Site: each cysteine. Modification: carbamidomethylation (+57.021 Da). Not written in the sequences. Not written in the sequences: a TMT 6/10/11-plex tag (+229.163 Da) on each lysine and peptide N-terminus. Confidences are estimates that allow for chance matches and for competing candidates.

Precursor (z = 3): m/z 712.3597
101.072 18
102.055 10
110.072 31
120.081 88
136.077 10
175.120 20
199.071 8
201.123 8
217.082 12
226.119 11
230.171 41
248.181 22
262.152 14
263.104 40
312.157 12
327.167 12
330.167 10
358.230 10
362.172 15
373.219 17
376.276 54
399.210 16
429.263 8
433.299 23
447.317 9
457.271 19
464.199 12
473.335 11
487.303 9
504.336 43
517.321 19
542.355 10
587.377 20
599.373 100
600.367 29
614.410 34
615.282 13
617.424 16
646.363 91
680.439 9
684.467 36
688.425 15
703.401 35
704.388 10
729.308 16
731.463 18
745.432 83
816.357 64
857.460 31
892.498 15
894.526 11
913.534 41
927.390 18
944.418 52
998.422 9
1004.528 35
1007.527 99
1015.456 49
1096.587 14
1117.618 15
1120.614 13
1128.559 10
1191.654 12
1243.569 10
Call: STVEVFDLAQSNSEHSR, 99%
PTMs: only the fixed ones
Chemical formula: C87[13C]4H144N25[15N]O33
Calculated monoisotopic mass: 2134.0494 Da
Share of listed intensity explained: 54%
Source protein: Phosphoribosylformylglycinamidine synthase (Pfas, D4AB17)
Location: 215-231
Fragment assignments:
101.072: Imm-Q
102.055: Imm-E
110.072: Imm-H
120.081: Imm-F
175.120: y1
199.071: internal SE-H2O
201.123: internal TV
217.082: internal SE
230.171: whole tag
262.152: y2
263.104: internal FD
312.157: internal TVE-H2O
330.167: internal TVE
362.172: internal VFD
399.210: y3
464.199: y8-NH3++
517.321: b3
615.282: y5
646.363: b4
745.432: b5
816.357: y7
892.498: b6
927.390: y8-NH3
944.418: y8
998.422: y9-NH3
1007.527: b7
1015.456: y9
1120.614: b8
1191.654: b9
1243.569: y11

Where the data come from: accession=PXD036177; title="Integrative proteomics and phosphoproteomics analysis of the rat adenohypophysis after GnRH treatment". The sample originates from Rattus norvegicus. Recorded for this sample: material: adenohypophysis; multiplexed conditions: negative control and GnRH (gonadorelin) treated. The proteins were cleaved with trypsin. For these measurements the instrument was Q Exactive HF and fragmentation was done by HCD.